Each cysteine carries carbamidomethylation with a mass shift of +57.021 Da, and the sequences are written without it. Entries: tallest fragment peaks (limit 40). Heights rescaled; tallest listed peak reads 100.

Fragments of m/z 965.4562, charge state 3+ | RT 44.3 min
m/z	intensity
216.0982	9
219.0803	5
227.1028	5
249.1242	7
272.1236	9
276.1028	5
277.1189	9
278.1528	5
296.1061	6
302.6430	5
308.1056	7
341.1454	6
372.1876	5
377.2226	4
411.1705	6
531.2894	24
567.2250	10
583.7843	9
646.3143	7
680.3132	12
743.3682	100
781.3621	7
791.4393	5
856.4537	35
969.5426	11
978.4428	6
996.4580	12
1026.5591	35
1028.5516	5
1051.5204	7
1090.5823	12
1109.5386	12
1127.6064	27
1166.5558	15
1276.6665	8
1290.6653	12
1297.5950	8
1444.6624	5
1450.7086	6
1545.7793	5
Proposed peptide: NWEHITSQIGMFCYTGLLPDQVER (0.99)
Formula: C128H192N34O39S2
Calculated monoisotopic mass: 2893.3527 Da
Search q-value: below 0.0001
Taxon: Echinococcus multilocularis
Measured neutral mass: 2893.347 Da
Marked peaks: {"y4": 531.2894, "y5": 646.3143, "y6": 743.3682, "y6^2+": 372.1876, "y7": 856.4537, "y8": 969.5426, "y9": 1026.5591, "y10": 1127.6064, "y11": 1290.6653, "y12": 1450.7086, "b4": 567.2250, "b5": 680.3132, "b6": 781.3621, "b8": 996.4580, "b9": 1109.5386, "b10": 1166.5558, "b10^2+": 583.7843, "b11": 1297.5950, "b12": 1444.6624, "b8-H2O": 978.4428, "SQ internal": 216.0982, "FC internal": 308.1056, "PDQ internal": 341.1454}

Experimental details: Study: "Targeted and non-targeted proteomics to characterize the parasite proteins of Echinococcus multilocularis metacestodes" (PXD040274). The sample was taken from Echinococcus multilocularis. Sample details: material: metacestode vesicle tissue; method: nanoLC C18, Q Exactive, data-dependent label-free. Digestion was done with trypsin. Method used for fragmentation: HCD.